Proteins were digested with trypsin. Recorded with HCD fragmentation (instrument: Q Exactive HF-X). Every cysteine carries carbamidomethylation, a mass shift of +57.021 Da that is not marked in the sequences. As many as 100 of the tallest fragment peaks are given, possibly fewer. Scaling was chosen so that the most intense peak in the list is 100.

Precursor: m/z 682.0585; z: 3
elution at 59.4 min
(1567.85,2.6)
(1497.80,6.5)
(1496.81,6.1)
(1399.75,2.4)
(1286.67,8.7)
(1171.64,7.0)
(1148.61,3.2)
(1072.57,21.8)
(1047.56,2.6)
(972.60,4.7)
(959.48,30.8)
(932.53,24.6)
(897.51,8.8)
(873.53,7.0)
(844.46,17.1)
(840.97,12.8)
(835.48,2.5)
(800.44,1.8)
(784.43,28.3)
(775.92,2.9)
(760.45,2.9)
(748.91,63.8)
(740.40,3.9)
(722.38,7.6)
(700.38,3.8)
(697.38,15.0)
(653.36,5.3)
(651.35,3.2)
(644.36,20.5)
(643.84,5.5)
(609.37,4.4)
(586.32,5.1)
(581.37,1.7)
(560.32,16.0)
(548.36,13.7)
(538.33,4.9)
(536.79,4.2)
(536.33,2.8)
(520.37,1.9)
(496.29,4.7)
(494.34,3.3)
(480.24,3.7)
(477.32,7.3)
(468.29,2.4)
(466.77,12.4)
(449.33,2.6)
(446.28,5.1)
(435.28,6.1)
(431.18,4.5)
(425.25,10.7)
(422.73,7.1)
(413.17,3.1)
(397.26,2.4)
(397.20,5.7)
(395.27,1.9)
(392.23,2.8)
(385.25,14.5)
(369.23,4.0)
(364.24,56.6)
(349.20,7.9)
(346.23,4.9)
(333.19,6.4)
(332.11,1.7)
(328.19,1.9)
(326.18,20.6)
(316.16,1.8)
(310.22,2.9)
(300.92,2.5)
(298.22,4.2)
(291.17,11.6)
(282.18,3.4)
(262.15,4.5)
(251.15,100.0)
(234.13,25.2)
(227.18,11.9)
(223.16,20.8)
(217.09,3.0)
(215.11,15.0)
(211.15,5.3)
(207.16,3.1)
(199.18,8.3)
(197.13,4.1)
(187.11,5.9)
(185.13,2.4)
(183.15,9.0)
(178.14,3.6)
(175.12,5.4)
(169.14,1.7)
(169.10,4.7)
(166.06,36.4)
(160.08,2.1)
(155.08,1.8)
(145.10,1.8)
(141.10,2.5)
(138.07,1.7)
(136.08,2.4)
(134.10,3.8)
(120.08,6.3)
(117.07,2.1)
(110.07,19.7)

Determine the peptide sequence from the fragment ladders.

The neutral mass is 2043.154 Da for the 3+ precursor at m/z 682.0585.

Beginning at water plus a proton (19.018), read the y ions from the C-terminus:
y1 175.12: +156.10 = R
y2 262.15: +87.03 = S
y3 333.19: +71.04 = A
y4 446.28: +113.09 = L/I
y5 560.32: +114.04 = N
y6 697.38: +137.06 = H
y7 844.46: +147.08 = F
y8 959.48: +115.02 = D
y9 1072.57: +113.09 = L/I
y10 1171.64: +99.07 = V
y11 1286.67: +115.03 = D
y12 1399.75: +113.08 = L/I
y13 1496.81: +97.06 = P
y14 1567.85: +71.04 = A
Delta (MH+ - last y): 476.31 = an unread stretch

b series (read from the N-terminus; start 1.007, a proton):
b2 251.15: +250.14 = a gap, perhaps H + L/I
b3 364.24: +113.09 = L/I
b4 477.32: +113.08 = L/I
b5 548.36: +71.04 = A
b ion 873.53: +325.17 = an unread stretch
b ion 972.60: +99.07 = V

Sequence with mass gaps: <gap 250.14>LLAPLDVLDFHNLASR. Read L as L or I.

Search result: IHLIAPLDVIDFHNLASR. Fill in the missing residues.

IH accounts for the 250.14 gap (calc. 250.143).
Total: 2043.127 Da calculated, 2043.154 Da from the precursor.

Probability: 99%
Fragment matches:
* 175.12 = y1
* 262.15 = y2
* 333.19 = y3
* 446.28 = y4
* 560.32 = y5
* 697.38 = y6
* 349.20 = y6 2+
* 844.46 = y7
* 422.73 = y7 2+
* 959.48 = y8
* 480.24 = y8 2+
* 1072.57 = y9
* 536.79 = y9 2+
* 1171.64 = y10
* 586.32 = y10 2+
* 1286.67 = y11
* 643.84 = y11 2+
* 1399.75 = y12
* 700.38 = y12 2+
* 1496.81 = y13
* 748.91 = y13 2+
* 1567.85 = y14
* 784.43 = y14 2+
* 840.97 = y15 2+
* 897.51 = y16 2+
* 644.36 = y17 3+
* 251.15 = b2
* 364.24 = b3
* 477.32 = b4
* 548.36 = b5
* 873.53 = b8
* 972.60 = b9
* 740.40 = y13-NH3 2+
* 775.92 = y14-NH3 2+
* 346.23 = b3-H2O
* 223.16 = a2
* 449.33 = a4
* 520.37 = a5
* 141.10 = internal-AP-CO
* 169.10 = internal-AP
* 183.15 = internal-PL-CO
* 185.13 = internal-IA
* 187.11 = internal-DV-CO
* 199.18 = internal-LI-CO
* 211.15 = internal-PL
* 215.11 = internal-DV
* 227.18 = internal-LI
* 282.18 = internal-IAP
* 298.22 = internal-LIA
* 326.18 = internal-PLD
* 328.19 = internal-LDV
* 395.27 = internal-LIAP
* 425.25 = internal-PLDV
* 435.28 = internal-HLIA
* 538.33 = internal-PLDVI
* 653.36 = internal-PLDVID
* 110.07 = imm(H)
* 120.08 = imm(F)
* 1497.80 = y13 iso1